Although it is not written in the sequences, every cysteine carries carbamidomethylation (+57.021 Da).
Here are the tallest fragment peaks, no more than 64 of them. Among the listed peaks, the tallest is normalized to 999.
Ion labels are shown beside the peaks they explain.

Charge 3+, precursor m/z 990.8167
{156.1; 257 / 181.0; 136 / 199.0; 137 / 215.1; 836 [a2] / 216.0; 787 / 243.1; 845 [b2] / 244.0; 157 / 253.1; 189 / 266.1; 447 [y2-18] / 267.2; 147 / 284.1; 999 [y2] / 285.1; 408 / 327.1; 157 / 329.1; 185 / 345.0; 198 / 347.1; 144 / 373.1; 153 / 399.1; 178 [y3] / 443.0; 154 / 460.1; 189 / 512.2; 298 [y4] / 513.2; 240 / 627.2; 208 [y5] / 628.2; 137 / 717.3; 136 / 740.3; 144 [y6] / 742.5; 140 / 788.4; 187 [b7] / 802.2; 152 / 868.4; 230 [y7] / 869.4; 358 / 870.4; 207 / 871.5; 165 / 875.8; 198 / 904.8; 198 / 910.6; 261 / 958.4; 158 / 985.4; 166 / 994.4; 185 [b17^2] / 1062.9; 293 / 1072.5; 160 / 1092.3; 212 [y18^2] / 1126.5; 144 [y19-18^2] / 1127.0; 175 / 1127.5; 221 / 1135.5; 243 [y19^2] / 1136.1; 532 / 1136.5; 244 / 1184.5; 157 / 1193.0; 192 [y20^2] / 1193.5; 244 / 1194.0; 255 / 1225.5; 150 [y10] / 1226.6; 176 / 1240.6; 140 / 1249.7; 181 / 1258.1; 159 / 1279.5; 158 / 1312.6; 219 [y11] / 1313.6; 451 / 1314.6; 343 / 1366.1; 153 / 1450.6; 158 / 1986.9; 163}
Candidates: {"IESQENSKLSQ(+0.98)EFHSLEDKLDLDHK": 0.40}

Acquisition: Proteins were cut into peptides with trypsin. Fragmentation technique: HCD. Low-resolution MS/MS; allow 0.5 m/z on fragment masses.